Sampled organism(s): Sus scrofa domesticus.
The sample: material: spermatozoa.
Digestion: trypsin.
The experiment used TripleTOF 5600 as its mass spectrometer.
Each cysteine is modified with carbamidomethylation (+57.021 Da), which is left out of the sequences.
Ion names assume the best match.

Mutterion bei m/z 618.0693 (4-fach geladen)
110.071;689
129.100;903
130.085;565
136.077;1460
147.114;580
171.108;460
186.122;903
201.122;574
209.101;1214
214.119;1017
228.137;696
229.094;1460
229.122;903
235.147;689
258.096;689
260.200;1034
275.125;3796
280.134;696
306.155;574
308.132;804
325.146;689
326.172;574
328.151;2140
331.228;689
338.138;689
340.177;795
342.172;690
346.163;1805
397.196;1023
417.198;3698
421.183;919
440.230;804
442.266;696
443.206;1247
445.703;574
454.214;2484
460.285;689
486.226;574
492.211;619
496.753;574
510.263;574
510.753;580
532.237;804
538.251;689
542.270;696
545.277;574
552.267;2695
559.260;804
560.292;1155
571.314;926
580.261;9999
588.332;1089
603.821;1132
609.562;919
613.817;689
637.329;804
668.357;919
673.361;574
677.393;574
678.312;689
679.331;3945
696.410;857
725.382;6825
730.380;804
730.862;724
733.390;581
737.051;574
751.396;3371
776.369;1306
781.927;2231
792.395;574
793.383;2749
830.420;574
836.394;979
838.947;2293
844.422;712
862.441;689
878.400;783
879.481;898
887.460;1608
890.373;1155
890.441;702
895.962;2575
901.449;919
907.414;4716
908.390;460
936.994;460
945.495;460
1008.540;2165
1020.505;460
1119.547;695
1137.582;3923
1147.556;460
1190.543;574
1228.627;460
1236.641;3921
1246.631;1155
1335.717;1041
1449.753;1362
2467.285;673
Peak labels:
147.114 y1
260.200 y2
331.228 y3
460.285 y4
588.332 y5
751.396 y6
879.481 y7
1008.540 y8
1137.582 y9
1236.641 y10
1335.717 y11
668.357 y11++
1449.753 y12
725.382 y12++
781.927 y13++
838.947 y14++
895.962 y15++
945.495 y16++
275.125 b2
346.163 b3
417.198 b4
209.101 b4++
580.261 b5
679.331 b6
793.383 b7
397.196 b7++
907.414 b8
454.214 b8++
1020.505 b9
510.753 b9++
130.085 y1-NH3
442.266 y4-H2O
571.314 y5-NH3
733.390 y6-H2O
1119.547 y9-H2O
560.292 y9-H2O++
830.420 y14-NH3++
887.460 y15-NH3++
936.994 y16-NH3++
328.151 b3-H2O
890.373 b8-NH3
445.703 b8-NH3++
559.260 b10-NH3++
552.267 a5
613.817 parent-NH3++++
186.122 internal VN-CO
214.119 internal VN
229.094 internal NN
443.206 internal HAAY
492.211 internal YQEA
110.071 imm. H
136.077 imm. Y
Candidate: HHAAYVNNLNVVEEKYQEALK [0.99]
PTMs: none | Error: +1.3 ppm | Intensity explained: 73% | Neutral mass: 2468.248 Da